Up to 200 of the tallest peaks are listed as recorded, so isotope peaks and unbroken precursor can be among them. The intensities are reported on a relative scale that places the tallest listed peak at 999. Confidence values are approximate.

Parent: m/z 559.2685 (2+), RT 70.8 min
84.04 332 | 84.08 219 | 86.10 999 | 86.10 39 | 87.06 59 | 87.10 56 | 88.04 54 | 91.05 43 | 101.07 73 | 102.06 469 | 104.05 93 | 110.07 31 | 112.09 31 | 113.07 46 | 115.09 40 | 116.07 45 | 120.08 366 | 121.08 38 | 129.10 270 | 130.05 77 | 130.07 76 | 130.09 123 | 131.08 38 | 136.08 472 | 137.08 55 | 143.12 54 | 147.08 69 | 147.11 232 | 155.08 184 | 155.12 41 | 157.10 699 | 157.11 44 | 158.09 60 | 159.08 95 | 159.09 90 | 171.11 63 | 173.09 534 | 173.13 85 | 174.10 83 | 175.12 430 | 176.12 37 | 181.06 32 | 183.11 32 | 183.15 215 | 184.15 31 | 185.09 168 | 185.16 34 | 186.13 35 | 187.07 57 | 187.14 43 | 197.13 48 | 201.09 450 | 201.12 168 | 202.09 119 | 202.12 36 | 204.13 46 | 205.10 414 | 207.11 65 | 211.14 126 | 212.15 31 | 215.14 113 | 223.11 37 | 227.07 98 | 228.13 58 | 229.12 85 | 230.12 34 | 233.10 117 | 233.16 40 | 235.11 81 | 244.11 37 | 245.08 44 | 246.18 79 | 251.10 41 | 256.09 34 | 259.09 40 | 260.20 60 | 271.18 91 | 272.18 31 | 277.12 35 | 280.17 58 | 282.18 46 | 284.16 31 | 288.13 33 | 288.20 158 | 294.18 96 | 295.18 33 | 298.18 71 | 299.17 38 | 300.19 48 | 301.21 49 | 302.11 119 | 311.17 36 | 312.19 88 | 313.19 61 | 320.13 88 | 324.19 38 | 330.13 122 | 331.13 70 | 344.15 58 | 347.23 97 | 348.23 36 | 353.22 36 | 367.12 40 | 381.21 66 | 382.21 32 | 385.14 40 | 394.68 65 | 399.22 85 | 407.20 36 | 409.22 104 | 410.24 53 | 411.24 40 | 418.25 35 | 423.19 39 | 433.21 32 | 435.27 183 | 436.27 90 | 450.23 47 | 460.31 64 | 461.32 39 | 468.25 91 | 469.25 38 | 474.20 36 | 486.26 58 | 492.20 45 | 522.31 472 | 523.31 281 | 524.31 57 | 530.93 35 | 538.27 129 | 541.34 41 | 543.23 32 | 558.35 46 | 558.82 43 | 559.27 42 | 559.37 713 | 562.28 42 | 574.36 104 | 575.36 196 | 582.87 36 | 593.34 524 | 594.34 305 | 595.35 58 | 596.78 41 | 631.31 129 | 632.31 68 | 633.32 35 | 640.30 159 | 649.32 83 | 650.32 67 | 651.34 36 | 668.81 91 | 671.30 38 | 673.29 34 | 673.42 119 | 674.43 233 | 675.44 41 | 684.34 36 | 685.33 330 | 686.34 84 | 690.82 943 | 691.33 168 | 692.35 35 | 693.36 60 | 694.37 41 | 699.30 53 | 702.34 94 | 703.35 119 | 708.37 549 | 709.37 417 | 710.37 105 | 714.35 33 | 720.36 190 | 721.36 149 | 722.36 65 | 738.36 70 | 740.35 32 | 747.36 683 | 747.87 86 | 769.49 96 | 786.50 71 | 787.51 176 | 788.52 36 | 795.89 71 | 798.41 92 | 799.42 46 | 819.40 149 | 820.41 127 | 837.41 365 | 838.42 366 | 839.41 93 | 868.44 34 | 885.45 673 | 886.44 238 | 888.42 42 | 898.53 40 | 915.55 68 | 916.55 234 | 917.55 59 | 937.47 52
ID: TMSLFEAYR
Assignment confidence: very high
Mods: none | Theoretical neutral mass: 1116.5274 Da | Precursor error: -4.4 ppm | Bonds covered: 6 of 8 | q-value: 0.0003 | Organism: Segatella baroniae | Measured neutral mass: 1116.522 Da | Order taken from the database: T1-M2, A7-Y8
Fragment annotation:
| m/z | ion |
|---|---|
| 84.04 | imm. E-H2O |
| 86.10 | imm. L/I |
| 87.10 | imm. L/I isotope |
| 102.06 | imm. E |
| 104.05 | imm. M |
| 112.09 | imm. R-NH3 |
| 120.08 | imm. F |
| 121.08 | imm. F isotope |
| 136.08 | imm. Y |
| 137.08 | imm. Y isotope |
| 158.09 | y1-NH3 |
| 175.12 | y1 |
| 176.12 | y1 isotope |
| 205.10 | a2 |
| 233.10 | b2 |
| 302.11 | b3-H2O |
| 320.13 | b3 |
| 409.22 | y3 |
| 433.21 | b4 |
| 538.27 | y4 |
| 559.27 | prec^2 |
| 685.33 | y5 |
| 686.34 | y5 isotope |
| 798.41 | y6 |
| 799.42 | y6 isotope |
| 885.45 | y7 |
| 886.44 | y7 isotope |

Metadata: Material from Segatella baroniae B14 was analysed. Proteins were digested with trypsin. Fragmentation by HCD; spectra measured on Q Exactive HF.